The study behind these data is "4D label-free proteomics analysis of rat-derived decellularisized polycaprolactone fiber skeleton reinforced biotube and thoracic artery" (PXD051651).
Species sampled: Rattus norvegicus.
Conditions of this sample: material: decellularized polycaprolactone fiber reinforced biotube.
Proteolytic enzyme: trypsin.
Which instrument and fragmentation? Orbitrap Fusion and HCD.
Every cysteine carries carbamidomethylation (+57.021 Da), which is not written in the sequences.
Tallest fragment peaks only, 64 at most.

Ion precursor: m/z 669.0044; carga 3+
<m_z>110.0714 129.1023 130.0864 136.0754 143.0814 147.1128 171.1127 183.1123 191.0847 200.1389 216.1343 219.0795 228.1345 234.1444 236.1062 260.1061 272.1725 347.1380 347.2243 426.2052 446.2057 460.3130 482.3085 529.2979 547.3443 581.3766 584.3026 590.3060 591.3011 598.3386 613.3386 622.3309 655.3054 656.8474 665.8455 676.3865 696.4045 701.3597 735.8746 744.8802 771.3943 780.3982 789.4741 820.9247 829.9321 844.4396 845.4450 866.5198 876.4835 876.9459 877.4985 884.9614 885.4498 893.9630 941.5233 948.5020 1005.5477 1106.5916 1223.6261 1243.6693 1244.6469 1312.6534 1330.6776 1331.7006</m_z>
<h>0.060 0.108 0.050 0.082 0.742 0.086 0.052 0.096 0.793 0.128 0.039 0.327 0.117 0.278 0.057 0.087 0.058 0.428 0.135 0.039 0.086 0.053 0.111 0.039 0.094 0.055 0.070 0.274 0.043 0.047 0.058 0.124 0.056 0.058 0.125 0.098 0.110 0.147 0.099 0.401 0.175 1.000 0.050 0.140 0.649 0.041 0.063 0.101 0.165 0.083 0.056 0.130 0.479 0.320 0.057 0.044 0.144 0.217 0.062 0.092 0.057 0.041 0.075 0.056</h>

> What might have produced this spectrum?
1. SMQVASASHTESLESLLSK, 0.99

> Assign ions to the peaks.
H immonium at 110.0714, y1-H2O at 129.1023, y1-NH3 at 130.0864, y1 at 147.1128, int. VA at 171.1127, a2 at 191.0847, int. QV-CO at 200.1389, y2-H2O at 216.1343, b2 at 219.0795, int. QV at 228.1345, y2 at 234.1444, int. MQ at 260.1061, b3 at 347.1380, y3 at 347.2243, b4 at 446.2057, y4 at 460.3130, y5 at 547.3443, y11 2+ at 622.3309, y12 2+ at 665.8455, y6 at 676.3865, y13 2+ at 701.3597, y14-H2O 2+ at 735.8746, y14 2+ at 744.8802, y15-H2O 2+ at 771.3943, y15 2+ at 780.3982, y7 at 789.4741, y16-H2O 2+ at 820.9247, y16 2+ at 829.9321, y17-H2O 2+ at 884.9614, y17-NH3 2+ at 885.4498, y17 2+ at 893.9630, y9 at 1005.5477, y10 at 1106.5916, y12 at 1330.6776

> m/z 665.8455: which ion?
m/z 665.8455 represents y12 2+, namely the last 12 residues (SHTESLESLLSK), charge 2+.